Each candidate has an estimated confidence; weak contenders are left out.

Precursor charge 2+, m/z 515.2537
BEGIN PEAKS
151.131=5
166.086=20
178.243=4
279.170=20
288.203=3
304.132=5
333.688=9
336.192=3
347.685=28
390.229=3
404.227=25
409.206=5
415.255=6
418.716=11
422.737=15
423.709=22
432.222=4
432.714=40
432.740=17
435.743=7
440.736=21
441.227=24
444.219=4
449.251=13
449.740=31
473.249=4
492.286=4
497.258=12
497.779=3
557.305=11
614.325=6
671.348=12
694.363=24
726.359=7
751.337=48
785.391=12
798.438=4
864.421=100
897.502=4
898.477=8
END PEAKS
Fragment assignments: 166.086: y1; 279.170: y2; 423.709: b8-H2O++; 432.714: b8++; 444.219: b4; 751.337: b7; 864.421: b8
Candidate sequences:
#1 TRADSGYLF | fairly confident, 90%
Monoisotopic mass: 1028.4927 Da; Intensity explained: 42%; Backbone bonds with an ion: 3 of 8; From protein: Transmembrane protein 201 (TMEM201, Q5SNT2); Protein positions: 462-470; Order not fixed by the main ion series: T1-D4, S5-Y7

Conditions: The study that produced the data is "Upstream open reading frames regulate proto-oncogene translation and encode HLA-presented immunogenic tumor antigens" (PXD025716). organism=Homo sapiens. Note that the peptides were measured with no protease digestion. Fragmentation | CID.